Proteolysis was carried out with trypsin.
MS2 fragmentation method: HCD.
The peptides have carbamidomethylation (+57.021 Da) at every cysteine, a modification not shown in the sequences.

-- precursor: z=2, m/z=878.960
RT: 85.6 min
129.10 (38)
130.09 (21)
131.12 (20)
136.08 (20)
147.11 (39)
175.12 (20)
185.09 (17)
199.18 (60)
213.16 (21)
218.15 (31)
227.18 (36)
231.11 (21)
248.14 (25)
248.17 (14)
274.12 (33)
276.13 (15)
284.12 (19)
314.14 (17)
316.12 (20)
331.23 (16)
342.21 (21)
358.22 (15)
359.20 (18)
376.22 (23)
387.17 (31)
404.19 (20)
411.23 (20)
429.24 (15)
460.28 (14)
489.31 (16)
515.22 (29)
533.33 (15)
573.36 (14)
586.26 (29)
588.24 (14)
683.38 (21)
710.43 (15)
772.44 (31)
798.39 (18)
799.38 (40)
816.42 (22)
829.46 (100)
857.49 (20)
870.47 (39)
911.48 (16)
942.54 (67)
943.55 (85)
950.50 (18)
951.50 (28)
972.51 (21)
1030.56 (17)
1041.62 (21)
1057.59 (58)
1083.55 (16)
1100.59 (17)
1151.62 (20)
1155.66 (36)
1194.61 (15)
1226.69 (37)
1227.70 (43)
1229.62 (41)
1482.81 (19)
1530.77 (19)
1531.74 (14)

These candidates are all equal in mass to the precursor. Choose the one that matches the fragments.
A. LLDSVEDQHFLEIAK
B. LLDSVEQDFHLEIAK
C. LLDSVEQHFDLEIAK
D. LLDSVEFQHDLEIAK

The answer is B. b and y ions matched: 12 for A, 14 for B, 12 for C and 11 for D.

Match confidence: secure
Peak assignments: 129.10 y1-H2O; 130.09 y1-NH3; 147.11 y1; 199.18 a2; 218.15 y2; 227.18 b2; 331.23 y3; 342.21 b3; 411.23 b4-H2O; 429.24 b4; 460.28 y4; 573.36 y5; 710.43 y6; 857.49 y7; 972.51 y8; 1083.55 y9-NH3; 1100.59 y9; 1229.62 y10; 1530.77 y13